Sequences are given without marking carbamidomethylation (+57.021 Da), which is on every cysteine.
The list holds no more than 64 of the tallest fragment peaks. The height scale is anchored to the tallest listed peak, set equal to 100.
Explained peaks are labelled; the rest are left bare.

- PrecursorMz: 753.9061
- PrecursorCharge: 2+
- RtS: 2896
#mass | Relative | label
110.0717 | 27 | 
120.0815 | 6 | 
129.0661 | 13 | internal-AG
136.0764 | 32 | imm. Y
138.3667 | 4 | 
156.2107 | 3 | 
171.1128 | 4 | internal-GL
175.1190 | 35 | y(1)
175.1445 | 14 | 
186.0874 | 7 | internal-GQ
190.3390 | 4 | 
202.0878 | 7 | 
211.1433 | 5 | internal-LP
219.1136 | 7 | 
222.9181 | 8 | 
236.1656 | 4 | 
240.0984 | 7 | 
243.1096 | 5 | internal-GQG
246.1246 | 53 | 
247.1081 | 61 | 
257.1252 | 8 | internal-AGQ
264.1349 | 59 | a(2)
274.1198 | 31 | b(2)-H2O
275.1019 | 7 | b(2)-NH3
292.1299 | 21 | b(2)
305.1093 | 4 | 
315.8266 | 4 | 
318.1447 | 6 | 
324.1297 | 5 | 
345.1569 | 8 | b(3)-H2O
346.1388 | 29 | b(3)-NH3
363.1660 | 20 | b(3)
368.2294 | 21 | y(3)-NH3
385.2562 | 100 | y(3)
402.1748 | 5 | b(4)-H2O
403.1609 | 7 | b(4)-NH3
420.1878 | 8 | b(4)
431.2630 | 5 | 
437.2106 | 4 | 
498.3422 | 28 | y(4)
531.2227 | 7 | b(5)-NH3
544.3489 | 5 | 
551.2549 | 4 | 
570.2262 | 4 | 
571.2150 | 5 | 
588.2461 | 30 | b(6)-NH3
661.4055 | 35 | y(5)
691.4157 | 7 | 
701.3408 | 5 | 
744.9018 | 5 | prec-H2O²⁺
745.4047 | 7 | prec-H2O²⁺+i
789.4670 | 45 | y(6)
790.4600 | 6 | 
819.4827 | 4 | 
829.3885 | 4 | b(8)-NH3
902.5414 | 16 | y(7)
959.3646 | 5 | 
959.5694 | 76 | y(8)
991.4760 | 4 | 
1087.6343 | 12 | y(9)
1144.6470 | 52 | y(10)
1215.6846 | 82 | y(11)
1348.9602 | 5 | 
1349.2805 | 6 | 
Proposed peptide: QYAGQGLQYLPLR (confidence 0.99)
Mass error: -0.9 ppm | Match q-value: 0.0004 | From protein: MGS-like domain-containing protein (SMACR_05730, A0A8S8ZBR0) | Protein's organism: Sordaria macrospora | Neutral mass: 1505.798 Da

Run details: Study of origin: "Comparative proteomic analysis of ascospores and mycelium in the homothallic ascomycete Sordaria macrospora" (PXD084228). The sample is from Sordaria macrospora. The sample: genotype: wild type; medium: SWG medium. enzyme=trypsin. Tandem mass spectra were obtained on Q Exactive HF by means of HCD fragmentation.